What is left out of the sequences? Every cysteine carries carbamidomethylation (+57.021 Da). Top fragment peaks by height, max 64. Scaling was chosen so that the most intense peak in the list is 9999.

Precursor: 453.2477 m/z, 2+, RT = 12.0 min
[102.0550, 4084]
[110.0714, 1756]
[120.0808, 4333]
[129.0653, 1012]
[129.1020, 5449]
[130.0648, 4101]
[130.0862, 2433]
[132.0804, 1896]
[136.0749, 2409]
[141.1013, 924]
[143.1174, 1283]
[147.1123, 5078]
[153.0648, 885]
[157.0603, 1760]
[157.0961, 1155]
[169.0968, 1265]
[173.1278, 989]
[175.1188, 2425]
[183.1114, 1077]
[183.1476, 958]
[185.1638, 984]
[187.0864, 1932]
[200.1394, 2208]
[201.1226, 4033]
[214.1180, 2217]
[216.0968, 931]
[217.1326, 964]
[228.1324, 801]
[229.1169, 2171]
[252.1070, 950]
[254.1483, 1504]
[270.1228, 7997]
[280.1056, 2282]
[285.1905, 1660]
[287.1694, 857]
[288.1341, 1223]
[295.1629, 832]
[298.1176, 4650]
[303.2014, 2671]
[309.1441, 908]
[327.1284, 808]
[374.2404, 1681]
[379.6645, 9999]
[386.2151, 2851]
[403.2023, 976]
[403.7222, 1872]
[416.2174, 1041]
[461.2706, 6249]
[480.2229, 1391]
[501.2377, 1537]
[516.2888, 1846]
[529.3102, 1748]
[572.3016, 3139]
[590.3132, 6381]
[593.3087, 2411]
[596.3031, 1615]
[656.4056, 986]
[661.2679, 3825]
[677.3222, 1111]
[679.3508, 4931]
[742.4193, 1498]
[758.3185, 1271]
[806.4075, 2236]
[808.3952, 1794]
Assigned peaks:
m/z 175.1188: y1
m/z 480.2229: y4
m/z 593.3087: y5
m/z 806.4075: y8
m/z 157.0961: b2
m/z 214.1180: b3
m/z 529.3102: y5-CH4SO
m/z 742.4193: y8-CH4SO
m/z 129.1020: a2
Possible peptides:
#1 VGGVLAM(ox)SR: 90%
Molecular formula: C37H68N12O12S
Calculated monoisotopic mass: 904.4800 Da
Precursor error: +0.9 ppm
Intensity explained: 14%
Cleavages seen: 6 of 8

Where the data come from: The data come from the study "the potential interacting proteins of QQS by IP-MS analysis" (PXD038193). Material from Arabidopsis thaliana was analysed. Experimental condition: material: anthers; time: flower stage 12-15; genotype: QQS overexpression (35S:QQS-Flag); extract: anti-FLAG immunoprecipitation. Proteins were proteolysed with trypsin. Precursors were fragmented using HCD; instrument: LTQ.